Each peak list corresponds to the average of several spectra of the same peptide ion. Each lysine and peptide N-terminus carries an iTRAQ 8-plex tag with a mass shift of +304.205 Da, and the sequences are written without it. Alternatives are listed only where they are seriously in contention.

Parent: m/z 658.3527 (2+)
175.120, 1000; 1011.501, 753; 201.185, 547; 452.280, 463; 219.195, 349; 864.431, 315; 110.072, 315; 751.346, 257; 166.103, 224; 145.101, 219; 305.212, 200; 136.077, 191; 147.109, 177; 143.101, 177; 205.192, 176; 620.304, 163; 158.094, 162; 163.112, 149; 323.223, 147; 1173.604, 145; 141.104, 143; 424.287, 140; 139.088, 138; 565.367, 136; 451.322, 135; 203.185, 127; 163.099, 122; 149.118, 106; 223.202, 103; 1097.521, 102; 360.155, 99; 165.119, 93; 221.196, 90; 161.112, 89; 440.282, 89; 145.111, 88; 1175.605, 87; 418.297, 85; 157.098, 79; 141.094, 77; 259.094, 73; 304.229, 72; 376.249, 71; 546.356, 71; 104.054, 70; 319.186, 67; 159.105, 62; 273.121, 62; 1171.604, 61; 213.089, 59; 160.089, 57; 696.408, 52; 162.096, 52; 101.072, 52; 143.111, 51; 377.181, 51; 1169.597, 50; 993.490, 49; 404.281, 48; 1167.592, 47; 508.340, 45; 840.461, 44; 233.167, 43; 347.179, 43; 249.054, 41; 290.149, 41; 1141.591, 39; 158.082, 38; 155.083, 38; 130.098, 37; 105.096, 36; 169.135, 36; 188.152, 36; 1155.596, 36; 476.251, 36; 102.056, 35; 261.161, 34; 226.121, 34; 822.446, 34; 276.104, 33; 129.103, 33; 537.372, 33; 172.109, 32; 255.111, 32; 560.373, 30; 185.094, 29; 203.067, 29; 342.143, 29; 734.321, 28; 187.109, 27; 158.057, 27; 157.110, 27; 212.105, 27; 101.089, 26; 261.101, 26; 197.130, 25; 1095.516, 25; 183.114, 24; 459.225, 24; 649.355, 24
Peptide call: FIMGSVSDR, probability 0.99
Modifications: only the fixed ones
Chemical formula: C50[13C]7H94N15[15N]O17S
Monoisotopic mass: 1314.6909 Da
Share of listed intensity explained: 33%
Protein: Glycerol-3-phosphate transporter (glpT, P08194)
Annotation: 175.120 y1; 290.149 y2; 377.181 y3; 476.251 y4; 620.304 y6; 751.346 y7; 864.431 y8; 452.280 b1; 565.367 b2; 696.408 b3; 840.461 b5; 1141.591 b8; 157.110 y1-H2O; 158.094 y1-NH3; 273.121 y2-NH3; 360.155 y3-NH3; 459.225 y4-NH3; 734.321 y7-NH3; 822.446 b5-H2O; 424.287 a1; 537.372 a2; 649.355 p-H2O++; 276.104 int(MGS); 104.054 immonium M; 305.212 cleaved tag

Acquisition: The sample originates from Escherichia coli. Fragmentation used: HCD.